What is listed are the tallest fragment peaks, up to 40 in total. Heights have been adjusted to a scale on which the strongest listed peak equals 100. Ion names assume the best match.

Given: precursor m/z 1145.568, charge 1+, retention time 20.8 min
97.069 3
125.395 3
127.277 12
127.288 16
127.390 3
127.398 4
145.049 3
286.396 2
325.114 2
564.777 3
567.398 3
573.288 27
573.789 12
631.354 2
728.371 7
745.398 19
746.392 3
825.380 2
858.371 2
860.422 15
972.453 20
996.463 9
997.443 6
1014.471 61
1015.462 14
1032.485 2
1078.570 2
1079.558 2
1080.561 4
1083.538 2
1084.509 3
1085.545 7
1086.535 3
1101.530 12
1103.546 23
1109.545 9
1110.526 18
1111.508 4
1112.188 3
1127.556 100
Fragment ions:
631.354  y(5)
728.371  y(6)-NH3
745.398  y(6)
858.371  b(7)
860.422  y(7)
996.463  b(8)-H2O
997.443  b(8)-NH3
1014.471  b(8)
1127.556  prec-H2O
Putative IDs:
1) REDNQTNRL (firm)
Elemental formula: C44H76N18O18
Calculated mass: 1144.5585 Da
Protein's organism: Homo sapiens
Measured neutral mass: 1144.561 Da

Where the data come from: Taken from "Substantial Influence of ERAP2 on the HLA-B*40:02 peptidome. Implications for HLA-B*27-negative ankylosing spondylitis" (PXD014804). The sample was sourced from Homo sapiens. Experimental condition: strain: HMy2.C1R transfected with HLA-B*40:02; material: B lymphoblastoid cells; extract: HLA class I-bound peptides (W6/32 immunoaffinity, acid elution). The workflow contained no protease digestion step. Spectra from Q Exactive, fragmentation method HCD.